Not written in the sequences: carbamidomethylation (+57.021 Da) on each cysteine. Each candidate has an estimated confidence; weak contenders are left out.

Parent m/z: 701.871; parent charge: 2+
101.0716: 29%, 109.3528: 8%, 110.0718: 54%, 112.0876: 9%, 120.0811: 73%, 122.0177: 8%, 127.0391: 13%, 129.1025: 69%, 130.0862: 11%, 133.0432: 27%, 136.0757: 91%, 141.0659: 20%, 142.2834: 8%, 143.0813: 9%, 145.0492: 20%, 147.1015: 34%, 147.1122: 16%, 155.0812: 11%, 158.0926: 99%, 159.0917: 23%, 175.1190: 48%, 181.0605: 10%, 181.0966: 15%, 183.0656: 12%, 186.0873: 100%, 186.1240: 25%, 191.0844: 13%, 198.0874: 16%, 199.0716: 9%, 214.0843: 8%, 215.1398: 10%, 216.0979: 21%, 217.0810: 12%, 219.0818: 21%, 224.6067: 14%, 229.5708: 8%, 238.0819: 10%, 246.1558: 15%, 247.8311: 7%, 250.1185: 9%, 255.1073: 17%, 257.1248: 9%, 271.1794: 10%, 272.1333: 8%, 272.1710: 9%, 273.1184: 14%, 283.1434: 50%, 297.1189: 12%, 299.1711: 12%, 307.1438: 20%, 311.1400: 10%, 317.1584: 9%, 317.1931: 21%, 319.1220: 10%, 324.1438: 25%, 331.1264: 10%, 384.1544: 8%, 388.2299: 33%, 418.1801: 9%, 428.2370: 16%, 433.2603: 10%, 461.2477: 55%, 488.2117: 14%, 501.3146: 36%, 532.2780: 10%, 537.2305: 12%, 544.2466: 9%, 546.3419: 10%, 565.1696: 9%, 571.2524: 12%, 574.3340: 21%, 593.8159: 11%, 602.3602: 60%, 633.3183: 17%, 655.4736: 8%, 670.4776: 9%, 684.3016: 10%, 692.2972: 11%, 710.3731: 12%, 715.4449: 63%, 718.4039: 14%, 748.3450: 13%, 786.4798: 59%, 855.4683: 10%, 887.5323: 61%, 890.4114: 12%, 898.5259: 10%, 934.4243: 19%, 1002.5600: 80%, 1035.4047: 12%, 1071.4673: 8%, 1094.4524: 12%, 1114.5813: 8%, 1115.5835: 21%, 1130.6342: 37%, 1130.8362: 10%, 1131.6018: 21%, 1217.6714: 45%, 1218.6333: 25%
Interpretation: NASQDTALTLAAAR (firm)
Mods: none
Calculated monoisotopic mass: 1401.7212 Da
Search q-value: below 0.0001
Protein: Uncharacterized protein (CHLRE_04g217908v5, A0A2K3DTD6)
Taxon: Chlamydomonas reinhardtii
Observed mass: 1401.727 Da
Interpreted peaks: 175.1190 = y1+; 246.1558 = y2+; 317.1931 = y3+; 388.2299 = y4+; 501.3146 = y5+; 602.3602 = y6+; 715.4449 = y7+; 786.4798 = y8+; 887.5323 = y9+; 1002.5600 = y10+; 186.0873 = b2+; 273.1184 = b3+; 255.1073 = b3-H2O+; 384.1544 = b4-NH3+; 158.0926 = a2+; 331.1264 = internal SQD; 101.0716 = imm. Q; 112.0876 = imm. R-NH3
Looks chimeric with: FYCWDTAGQEK [z=2] - 147.1122 = y1+; 311.1400 = b2+; 633.3183 = y6+; 748.3450 = y7+; 934.4243 = y8+; 1094.4524 = y9+

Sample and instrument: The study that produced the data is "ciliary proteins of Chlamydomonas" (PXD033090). Origin (species): Chlamydomonas reinhardtii. Protease: trypsin. Instrument and fragmentation method: Q Exactive HF, HCD.